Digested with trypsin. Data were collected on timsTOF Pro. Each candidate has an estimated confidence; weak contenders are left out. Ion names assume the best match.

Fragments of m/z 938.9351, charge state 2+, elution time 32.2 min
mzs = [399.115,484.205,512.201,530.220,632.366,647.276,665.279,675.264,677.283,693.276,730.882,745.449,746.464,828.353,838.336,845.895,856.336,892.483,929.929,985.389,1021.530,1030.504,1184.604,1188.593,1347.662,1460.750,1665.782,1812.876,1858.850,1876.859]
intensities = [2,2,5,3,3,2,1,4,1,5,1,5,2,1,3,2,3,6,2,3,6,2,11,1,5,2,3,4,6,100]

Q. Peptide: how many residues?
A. 16 amino acid residues.

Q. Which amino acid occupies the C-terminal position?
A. K = lysine.

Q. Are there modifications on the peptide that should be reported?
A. Modified: yes (deamidation on N3 and oxidation on M9).

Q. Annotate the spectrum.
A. 632.366 = y(6) | 745.449 = y(7) +I | 892.483 = y(8) +M[+15.9949] | 1021.530 = y(9) +E | 1184.604 = y(10) +Y | 1347.662 = y(11) +Y | 1460.750 = y(12) +L | 730.882 = y(12)^2+ | 845.895 = y(14)^2+ +N[+0.9840]D | 530.220 = b(5) | 693.276 = b(6) +Y | 856.336 = b(7) +Y | 985.389 = b(8) +E | 399.115 = b(4)-18 | 512.201 = b(5)-18 | 675.264 = b(6)-18 | 838.336 = b(7)-18 | 665.279 = a(6) | 929.929 = prec-18^2+ | 1876.859 = prec

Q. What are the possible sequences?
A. EGN[+0.9840]DLYYEM[+15.9949]IESGVIK (confidence 95%)

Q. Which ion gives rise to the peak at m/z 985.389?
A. The annotation at m/z 985.389 is b(8), which stands for the first 8 residues (EGNDLYYE), charge 1+.

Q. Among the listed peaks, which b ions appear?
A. b5, b6, b7 and b8.

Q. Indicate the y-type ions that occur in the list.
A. y6, y7, y8, y9, y10, y11, y12 and y14.

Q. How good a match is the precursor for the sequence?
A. Since the calculated m/z is 938.9297, the error works out to +5.8 ppm.